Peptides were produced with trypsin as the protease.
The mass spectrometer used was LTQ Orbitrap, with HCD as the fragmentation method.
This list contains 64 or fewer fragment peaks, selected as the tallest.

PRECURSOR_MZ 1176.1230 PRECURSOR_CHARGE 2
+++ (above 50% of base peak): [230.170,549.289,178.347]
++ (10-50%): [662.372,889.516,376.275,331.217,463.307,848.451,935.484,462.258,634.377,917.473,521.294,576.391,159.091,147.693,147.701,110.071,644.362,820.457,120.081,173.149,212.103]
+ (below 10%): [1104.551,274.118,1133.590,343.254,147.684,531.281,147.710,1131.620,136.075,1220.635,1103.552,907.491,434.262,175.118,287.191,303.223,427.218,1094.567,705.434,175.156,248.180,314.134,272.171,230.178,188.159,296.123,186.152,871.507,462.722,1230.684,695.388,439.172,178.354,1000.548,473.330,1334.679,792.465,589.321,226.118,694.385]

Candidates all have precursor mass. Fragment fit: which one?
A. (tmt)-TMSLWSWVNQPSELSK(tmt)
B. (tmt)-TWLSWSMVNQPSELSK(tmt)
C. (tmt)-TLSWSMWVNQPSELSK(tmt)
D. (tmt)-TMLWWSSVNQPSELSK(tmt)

(tmt)-TMSLWSWVNQPSELSK(tmt), option A. Matches (b and y ions) = 16 for A, 11 for B, 12 for C and 12 for D.

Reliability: confident
Peak assignments: 230.170 [intact tag] | 549.289 [b3] | 662.372 [b4] | 889.516 [y6] | 376.275 [y1] | 331.217 [b1] | 463.307 [y2] | 848.451 [b5] | 935.484 [b6] | 462.258 [b2] | 634.377 [a4] | 917.473 [b6-H2O] | 521.294 [a3] | 576.391 [y3] | 159.091 [imm(W)] | 644.362 [b4-H2O] | 820.457 [a5] | 1104.551 [b7-H2O isotope] | 274.118 [int WS] | 531.281 [b3-H2O] | 1131.620 [y8] | 1220.635 [b8] | 1103.552 [b7-H2O] | 907.491 [a6] | 434.262 [a2] | 303.223 [a1] | 427.218 [int PSEL] | 705.434 [y4] | 314.134 [int PSE] | 296.123 [int PSE-H2O] | 871.507 [y6-H2O] | 1230.684 [y9] | 1000.548 [y7-NH3] | 1334.679 [b9] | 792.465 [y5] | 226.118 [int QP]